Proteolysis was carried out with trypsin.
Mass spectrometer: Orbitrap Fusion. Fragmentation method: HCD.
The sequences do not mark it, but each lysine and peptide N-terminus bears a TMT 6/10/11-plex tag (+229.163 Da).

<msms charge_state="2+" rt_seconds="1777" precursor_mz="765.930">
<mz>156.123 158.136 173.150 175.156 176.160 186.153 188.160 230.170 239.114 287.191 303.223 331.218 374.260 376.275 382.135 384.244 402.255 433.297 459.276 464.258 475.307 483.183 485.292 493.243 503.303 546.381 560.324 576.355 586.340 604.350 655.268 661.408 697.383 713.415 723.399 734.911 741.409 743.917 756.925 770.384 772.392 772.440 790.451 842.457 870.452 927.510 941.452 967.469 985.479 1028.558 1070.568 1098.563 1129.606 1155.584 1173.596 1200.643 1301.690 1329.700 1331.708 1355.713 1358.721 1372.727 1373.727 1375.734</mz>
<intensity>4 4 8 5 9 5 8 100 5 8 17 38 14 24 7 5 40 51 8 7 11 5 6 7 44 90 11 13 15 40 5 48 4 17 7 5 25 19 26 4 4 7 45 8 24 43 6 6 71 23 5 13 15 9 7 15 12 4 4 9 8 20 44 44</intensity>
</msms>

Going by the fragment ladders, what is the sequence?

Charge 2+ and m/z 765.930 put the neutral mass of the precursor at 1529.845 Da.

Reading from the C-terminal end, the y series starts at water plus a proton (19.018):
y1 376.275: +357.257 = K(+229.16)
y2 433.297: +57.022 = G
y3 546.381: +113.084 = L/I
y4 661.408: +115.027 = D
y5 790.451: +129.043 = E
y6 927.510: +137.059 = H
y7 1028.558: +101.048 = T
y8 1129.606: +101.048 = T
y9 1200.643: +71.037 = A
What remains between the final y ion and the whole peptide (MH+)? 330.21 = T with the terminal +229.16

b ions read from the N-terminal end; the starting point is a proton (1.007):
b1 331.218: +330.211 = T with the terminal +229.16
b2 402.255: +71.037 = A
b3 503.303: +101.048 = T
b4 604.350: +101.047 = T
b5 741.409: +137.059 = H
b6 870.452: +129.043 = E
b7 985.479: +115.027 = D
b8 1098.563: +113.084 = L/I
b9 1155.584: +57.021 = G
The last b ion falls 357.26 short of MH+ minus water, which corresponds to K(+229.16)

With a calculated mass of 1529.846 Da, TATTHEDLGK is the matched peptide. Note that the steps do not separate L from I.

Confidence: confident
Identified fragments: 230.17 intact tag | 546.38 y3 | 985.48 b7 | 433.30 y2 | 661.41 y4 | 790.45 y5 | 503.30 b3 | 927.51 y6 | 402.26 b2 | 604.35 b4 | 331.22 b1 | 756.93 parent-H2O 2+ | 741.41 b5 | 376.28 y1 | 870.45 b6 | 1028.56 y7 | 303.22 a1 | 713.42 a5 | 1200.64 y9 | 586.34 b4-H2O | 1129.61 y8 | 374.26 a2 | 1098.56 b8 | 576.36 a4 | 475.31 a3 | 1155.58 b9 | 842.46 a6 | 772.44 y5-H2O | 464.26 y6 2+ | 493.24 b7 2+ | 723.40 b5-H2O | 382.14 internal HED | 485.29 b3-H2O | 967.47 b7-H2O | 239.11 internal TH | 1070.57 a8 | 483.18 internal THED | 384.24 b2-H2O